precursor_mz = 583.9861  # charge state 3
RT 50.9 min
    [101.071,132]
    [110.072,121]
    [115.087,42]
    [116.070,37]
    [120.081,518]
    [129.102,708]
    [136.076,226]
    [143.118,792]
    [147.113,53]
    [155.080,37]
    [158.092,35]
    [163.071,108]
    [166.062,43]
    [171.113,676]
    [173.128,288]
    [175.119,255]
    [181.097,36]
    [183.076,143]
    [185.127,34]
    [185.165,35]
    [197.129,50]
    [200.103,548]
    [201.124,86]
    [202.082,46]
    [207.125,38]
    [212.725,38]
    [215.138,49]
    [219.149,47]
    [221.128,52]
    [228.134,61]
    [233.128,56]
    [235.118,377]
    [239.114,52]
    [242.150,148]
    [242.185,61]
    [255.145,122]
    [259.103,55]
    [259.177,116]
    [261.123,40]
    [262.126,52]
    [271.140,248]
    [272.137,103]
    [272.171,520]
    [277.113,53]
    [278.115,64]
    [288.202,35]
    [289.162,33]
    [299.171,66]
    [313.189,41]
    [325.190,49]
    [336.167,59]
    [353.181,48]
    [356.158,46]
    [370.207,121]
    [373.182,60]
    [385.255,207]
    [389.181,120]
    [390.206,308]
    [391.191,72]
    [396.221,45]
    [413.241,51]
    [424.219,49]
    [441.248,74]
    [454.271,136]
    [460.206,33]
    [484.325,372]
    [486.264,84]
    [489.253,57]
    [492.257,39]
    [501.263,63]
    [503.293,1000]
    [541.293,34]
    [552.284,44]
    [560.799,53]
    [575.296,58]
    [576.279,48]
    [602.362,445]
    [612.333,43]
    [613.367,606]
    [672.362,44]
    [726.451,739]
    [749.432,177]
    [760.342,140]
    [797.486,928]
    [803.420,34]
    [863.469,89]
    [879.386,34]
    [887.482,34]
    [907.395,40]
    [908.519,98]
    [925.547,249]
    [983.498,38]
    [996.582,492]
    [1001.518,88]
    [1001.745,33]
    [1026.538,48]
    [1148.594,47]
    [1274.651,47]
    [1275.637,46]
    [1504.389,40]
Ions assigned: 175.119 (y1); 289.162 (y2); 390.206 (y3); 503.293 (y4); 602.362 (y5); 749.432 (y6); 863.469 (y7); 1026.538 (y8); 1274.651 (y10); 242.185 (b2); 887.482 (b7); 1001.518 (b8); 501.263 (b8^2); 1148.594 (b9); 158.092 (y1-NH3); 272.137 (y2-NH3); 373.182 (y3-NH3); 486.264 (y4-NH3); 983.498 (b8-H2O); 492.257 (b8-H2O^2); 672.362 (b11-NH3^2); 336.167 (PHT internal); 760.342 (PHTFYN internal); 110.072 (immonium H); 120.081 (immonium F); 136.076 (immonium Y)
Best hit: LKPHTFYNFVLTNR, probability 99%
Mods: none; Elemental formula: C83H124N22O20; Calculated monoisotopic mass: 1748.9362 Da; Precursor error: +0.1 ppm; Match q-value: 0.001; Specificity: one end was not made by the enzyme; Residues whose order the peaks leave open: L1-K2, P3-H4, T5-F6

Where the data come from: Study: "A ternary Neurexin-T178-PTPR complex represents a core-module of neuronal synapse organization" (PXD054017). The study covers Mus musculus and Rattus norvegicus. The peptides result from digestion with trypsin.